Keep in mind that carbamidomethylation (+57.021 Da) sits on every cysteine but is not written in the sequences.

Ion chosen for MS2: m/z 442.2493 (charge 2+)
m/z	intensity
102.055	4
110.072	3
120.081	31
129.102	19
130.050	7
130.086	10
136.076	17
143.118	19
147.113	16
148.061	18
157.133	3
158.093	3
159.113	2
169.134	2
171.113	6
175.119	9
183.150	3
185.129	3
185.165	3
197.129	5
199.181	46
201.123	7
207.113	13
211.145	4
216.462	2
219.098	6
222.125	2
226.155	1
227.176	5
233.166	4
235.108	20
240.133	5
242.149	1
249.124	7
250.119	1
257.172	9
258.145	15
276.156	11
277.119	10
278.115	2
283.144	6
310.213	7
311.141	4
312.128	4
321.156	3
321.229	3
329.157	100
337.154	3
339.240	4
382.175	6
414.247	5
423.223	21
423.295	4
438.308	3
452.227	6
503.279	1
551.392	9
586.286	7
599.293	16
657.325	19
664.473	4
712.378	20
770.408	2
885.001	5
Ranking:
1. LIAYFEK (secure, 99%)
Chemical formula: C44H66N8O11 | Precursor mass error: -1.2 ppm | Cleavages seen: 6 of 6 | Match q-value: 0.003 | Precursor neutral mass: 882.484 Da | Peptide ends: one end was not made by the enzyme | Order not shown by the fragments: none
Assignments:
102.055	4	imm. E
110.072	3	?
120.081	31	imm. F
129.102	19	y1-H2O
130.050	7	?
130.086	10	y1-NH3
136.076	17	imm. Y
143.118	19	?
147.113	16	y1
148.061	18	?
157.133	3	?
158.093	3	?
159.113	2	?
169.134	2	?
171.113	6	?
175.119	9	?
183.150	3	?
185.129	3	?
185.165	3	?
197.129	5	?
199.181	46	a2
201.123	7	?
207.113	13	?
211.145	4	?
216.462	2	?
219.098	6	?
222.125	2	?
226.155	1	?
227.176	5	b2
233.166	4	?
235.108	20	?
240.133	5	?
242.149	1	?
249.124	7	?
250.119	1	?
257.172	9	?
258.145	15	y2-H2O
276.156	11	y2
277.119	10	?
278.115	2	?
283.144	6	?
310.213	7	?
311.141	4	?
312.128	4	?
321.156	3	?
321.229	3	?
329.157	100	?
337.154	3	?
339.240	4	?
382.175	6	int AYF
414.247	5	?
423.223	21	y3
423.295	4	?
438.308	3	?
452.227	6	?
503.279	1	?
551.392	9	?
586.286	7	y4
599.293	16	?
657.325	19	y5
664.473	4	?
712.378	20	?
770.408	2	y6
885.001	5	?

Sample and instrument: The analysed material came from Mus musculus. The proteins underwent trypsin digestion. The instrument in this experiment was Q Exactive HF.